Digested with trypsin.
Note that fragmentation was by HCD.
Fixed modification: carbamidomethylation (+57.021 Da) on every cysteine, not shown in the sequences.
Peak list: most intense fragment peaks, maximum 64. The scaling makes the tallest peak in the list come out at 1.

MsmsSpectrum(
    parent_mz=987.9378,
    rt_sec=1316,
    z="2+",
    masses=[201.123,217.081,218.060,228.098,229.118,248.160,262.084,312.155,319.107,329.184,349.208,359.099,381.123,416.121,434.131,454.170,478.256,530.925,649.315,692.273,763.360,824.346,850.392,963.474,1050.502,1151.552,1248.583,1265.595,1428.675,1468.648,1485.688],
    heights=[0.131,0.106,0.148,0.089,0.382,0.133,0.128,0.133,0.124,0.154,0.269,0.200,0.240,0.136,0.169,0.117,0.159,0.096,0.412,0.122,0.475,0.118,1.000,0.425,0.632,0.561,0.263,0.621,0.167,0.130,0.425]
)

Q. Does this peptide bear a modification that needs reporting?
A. No reportable modification.

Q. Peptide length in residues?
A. The peptide is 18 residues long.

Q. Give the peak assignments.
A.
a2: 201.123
internal-DT: 217.081
internal-CG: 218.060
b2: 229.118
y2: 248.160
internal-TC: 262.084
b3-18: 312.155
internal-TCG: 319.107
y3: 349.208
internal-CGY: 381.123
internal-DTCG: 434.131
y4: 478.256
y6: 649.315
b6-18: 692.273
y7: 763.360
y8: 850.392
y9: 963.474
y10: 1050.502
y11: 1151.552
y12-17: 1248.583
y12: 1265.595
y13: 1428.675
y14-17: 1468.648
y14: 1485.688

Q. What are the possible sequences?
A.
  IDTCGYNTSLSNGNETTK, firm, 99%

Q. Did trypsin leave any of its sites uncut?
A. No.